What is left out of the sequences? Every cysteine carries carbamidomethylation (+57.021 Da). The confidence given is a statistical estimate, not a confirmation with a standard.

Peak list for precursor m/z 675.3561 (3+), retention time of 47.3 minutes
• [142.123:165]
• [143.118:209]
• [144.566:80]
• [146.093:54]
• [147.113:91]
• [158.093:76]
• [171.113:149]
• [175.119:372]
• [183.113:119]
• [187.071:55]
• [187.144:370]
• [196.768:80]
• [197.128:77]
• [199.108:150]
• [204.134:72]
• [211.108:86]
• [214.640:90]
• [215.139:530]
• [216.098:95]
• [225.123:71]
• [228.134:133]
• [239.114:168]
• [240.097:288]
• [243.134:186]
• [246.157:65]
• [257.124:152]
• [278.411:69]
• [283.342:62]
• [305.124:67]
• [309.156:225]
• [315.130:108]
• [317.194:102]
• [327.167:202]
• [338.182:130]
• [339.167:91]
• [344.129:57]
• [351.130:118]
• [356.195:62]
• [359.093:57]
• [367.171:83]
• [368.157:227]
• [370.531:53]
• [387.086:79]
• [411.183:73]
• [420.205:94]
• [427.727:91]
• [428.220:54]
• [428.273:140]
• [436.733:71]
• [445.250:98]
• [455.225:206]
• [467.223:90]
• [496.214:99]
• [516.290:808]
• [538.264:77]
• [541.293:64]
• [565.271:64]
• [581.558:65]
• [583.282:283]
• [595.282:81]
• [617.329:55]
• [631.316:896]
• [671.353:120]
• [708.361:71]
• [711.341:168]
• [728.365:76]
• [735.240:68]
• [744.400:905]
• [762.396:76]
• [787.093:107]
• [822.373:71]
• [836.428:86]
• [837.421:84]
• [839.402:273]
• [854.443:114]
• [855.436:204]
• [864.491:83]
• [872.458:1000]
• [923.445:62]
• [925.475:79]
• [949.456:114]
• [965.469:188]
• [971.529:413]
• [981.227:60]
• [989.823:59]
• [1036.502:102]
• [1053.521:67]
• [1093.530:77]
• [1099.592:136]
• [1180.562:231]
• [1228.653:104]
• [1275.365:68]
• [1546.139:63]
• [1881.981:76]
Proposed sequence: ITPTQQQQQVQLDAQAAR
Match probability: 99%
PTMs: none
Monoisotopic mass: 2023.0447 Da
Precursor mass error: +0.9 ppm
Matched intensity: 58%
Bonds covered: 12 of 17
Taxon: Dicentrarchus labrax
Observed mass: 2023.046 Da
Residues the ladder does not order: I1-T2, P3-Q5
Peaks accounted for: [(158.093, "y1-NH3"), (171.113, "internal TP-CO"), (175.119, "y1"), (187.071, "internal DA"), (187.144, "a2"), (197.128, "b2-H2O"), (199.108, "internal TP"), (215.139, "b2"), (228.134, "internal QV"), (246.157, "y2"), (257.124, "internal QQ"), (309.156, "internal PTQ-H2O"), (315.130, "internal DAQ"), (317.194, "y3"), (327.167, "internal PTQ"), (356.195, "internal QQV"), (427.727, "y8-H2O^2"), (436.733, "y8^2"), (445.250, "y4"), (455.225, "internal PTQQ"), (516.290, "y5"), (541.293, "b5"), (583.282, "internal PTQQQ"), (631.316, "y6"), (711.341, "internal PTQQQQ"), (744.400, "y7"), (854.443, "y8-H2O"), (855.436, "y8-NH3"), (872.458, "y8"), (925.475, "b8"), (971.529, "y9"), (1036.502, "b9-NH3"), (1099.592, "y10")]

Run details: Organism: Dicentrarchus labrax. Recorded for this sample: material: liver; time: 85 days of feeding. Digestion protease: trypsin. Mass spectrometer used: Q Exactive.